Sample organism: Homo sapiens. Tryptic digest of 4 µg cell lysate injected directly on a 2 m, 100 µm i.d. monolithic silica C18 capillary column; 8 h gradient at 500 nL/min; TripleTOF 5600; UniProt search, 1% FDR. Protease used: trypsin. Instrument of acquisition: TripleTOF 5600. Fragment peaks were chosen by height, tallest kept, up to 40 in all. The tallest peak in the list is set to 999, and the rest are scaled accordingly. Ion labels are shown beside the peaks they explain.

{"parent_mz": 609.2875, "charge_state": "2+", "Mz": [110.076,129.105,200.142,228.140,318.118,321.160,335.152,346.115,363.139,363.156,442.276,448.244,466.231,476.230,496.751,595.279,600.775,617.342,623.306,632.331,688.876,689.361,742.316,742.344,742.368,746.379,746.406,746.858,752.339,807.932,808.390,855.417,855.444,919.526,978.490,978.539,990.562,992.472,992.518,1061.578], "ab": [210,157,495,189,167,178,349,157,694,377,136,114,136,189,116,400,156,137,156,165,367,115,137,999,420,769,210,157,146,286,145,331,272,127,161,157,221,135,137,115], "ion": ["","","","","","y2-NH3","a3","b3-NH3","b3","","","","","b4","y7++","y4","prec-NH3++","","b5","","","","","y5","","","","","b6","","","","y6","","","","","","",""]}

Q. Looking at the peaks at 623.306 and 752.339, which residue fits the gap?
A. Difference 129.033, in line with glutamate (E) (residue mass 129.043).

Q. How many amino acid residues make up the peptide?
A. 9 amino acid residues.

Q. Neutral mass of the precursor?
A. 1216.560 Da, calculated as (m/z − 1.00728) × 2.

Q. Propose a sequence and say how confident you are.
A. [-17.0265]-QNHLFEQYR, probability 99%